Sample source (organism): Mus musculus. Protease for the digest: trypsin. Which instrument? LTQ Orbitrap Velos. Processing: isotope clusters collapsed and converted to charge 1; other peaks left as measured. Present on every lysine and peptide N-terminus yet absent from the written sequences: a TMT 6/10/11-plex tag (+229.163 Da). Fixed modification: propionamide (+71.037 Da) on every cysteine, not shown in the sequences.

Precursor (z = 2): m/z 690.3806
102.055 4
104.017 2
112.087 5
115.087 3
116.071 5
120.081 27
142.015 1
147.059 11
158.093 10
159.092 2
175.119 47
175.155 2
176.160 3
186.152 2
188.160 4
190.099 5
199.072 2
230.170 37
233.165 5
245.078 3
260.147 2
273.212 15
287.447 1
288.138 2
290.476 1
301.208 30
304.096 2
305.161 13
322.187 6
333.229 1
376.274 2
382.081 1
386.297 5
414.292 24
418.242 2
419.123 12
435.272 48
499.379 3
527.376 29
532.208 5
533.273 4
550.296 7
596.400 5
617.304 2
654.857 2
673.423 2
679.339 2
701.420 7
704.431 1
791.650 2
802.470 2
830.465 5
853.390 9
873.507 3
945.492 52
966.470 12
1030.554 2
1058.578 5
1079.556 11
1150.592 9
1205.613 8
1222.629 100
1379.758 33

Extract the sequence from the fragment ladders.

Taking the precursor at m/z 690.3806 with its charge of 2+, we get a neutral mass of 1378.747 Da.

From the C-terminus, the y series, with water plus one proton (19.018) as its origin:
y1 175.119: +156.101 = R
y2 322.187: +147.068 = F
y3 435.272: +113.085 = L/I
y4 550.296: +115.024 = D
y5 679.339: +129.043 = E
y6 853.390: +174.051 = C(+71.04)
y7 966.470: +113.080 = L/I
y8 1079.556: +113.086 = L/I
Step from the last y ion to MH+: 300.20 = A with the terminal +229.16

Reading the b ions from the N-terminus, with a proton (1.007) as the start:
b1 301.208: +300.201 = A with the terminal +229.16
b2 414.292: +113.084 = L/I
b3 527.376: +113.084 = L/I
b4 701.420: +174.044 = C(+71.04)
b5 830.465: +129.045 = E
b6 945.492: +115.027 = D
b7 1058.578: +113.086 = L/I
Delta mass, final b ion to full peptide (MH+ minus water): 303.17 = tentatively F + R, order unknown

The assignment is ALLCEDLFR, and calculation gives its mass as 1378.748 Da. These steps cannot tell L from I.

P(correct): 0.99
Fragment ions: imm(E) = 102.055; imm(R-NH3) = 112.087; imm(F) = 120.081; y1-NH3 = 158.093; y1 = 175.119; tag ion = 230.170; internal ED = 245.078; a1 = 273.212; internal LC = 288.138; b1 = 301.208; internal CE = 304.096; y2-NH3 = 305.161; y2 = 322.187; a2 = 386.297; b2 = 414.292; y3-NH3 = 418.242; internal CED = 419.123; y3 = 435.272; a3 = 499.379; b3 = 527.376; internal LCED = 532.208; y4-NH3 = 533.273; y4 = 550.296; a4 = 673.423; y5 = 679.339; b4 = 701.420; a5 = 802.470; b5 = 830.465; y6 = 853.390; b6 = 945.492; y7 = 966.470; b7 = 1058.578; y8 = 1079.556; prec = 1379.758